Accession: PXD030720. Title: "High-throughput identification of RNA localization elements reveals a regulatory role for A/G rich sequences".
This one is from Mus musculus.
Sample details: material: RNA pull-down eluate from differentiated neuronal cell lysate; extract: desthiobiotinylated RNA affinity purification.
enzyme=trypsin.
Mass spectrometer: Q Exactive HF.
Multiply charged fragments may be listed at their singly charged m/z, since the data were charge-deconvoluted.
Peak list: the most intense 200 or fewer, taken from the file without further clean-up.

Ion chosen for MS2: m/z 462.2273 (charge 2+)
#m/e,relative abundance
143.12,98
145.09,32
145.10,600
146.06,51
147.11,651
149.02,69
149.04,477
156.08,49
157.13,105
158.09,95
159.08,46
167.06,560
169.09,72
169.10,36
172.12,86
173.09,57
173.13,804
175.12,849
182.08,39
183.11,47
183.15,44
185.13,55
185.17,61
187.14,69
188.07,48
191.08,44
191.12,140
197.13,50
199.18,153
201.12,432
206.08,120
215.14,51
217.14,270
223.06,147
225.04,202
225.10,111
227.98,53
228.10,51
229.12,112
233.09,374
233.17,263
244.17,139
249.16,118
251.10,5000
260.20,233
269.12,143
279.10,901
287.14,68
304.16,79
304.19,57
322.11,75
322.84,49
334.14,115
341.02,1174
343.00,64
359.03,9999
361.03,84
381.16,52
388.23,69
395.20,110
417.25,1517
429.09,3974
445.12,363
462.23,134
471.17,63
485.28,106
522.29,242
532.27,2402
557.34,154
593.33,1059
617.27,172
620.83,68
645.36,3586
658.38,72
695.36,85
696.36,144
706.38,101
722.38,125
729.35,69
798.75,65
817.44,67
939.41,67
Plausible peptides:
  DYLDLER (confidence 95%)
Formula: C40H62N10O15
Error: +0.5 ppm
Share of listed intensity explained: 36%
Cleavages seen: 5 of 6
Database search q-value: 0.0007
Protein: Protein HEXIM2 (Hexim2, Q3TVI4)
Protein's organism: Mus musculus
Neutral mass: 922.440 Da
Order not shown by the fragments: D1-Y2
Marked peaks:
175.12  y1
304.16  y2
417.25  y3
532.27  y4
645.36  y5
279.10  b2
158.09  y1-NH3
287.14  y2-NH3
251.10  a2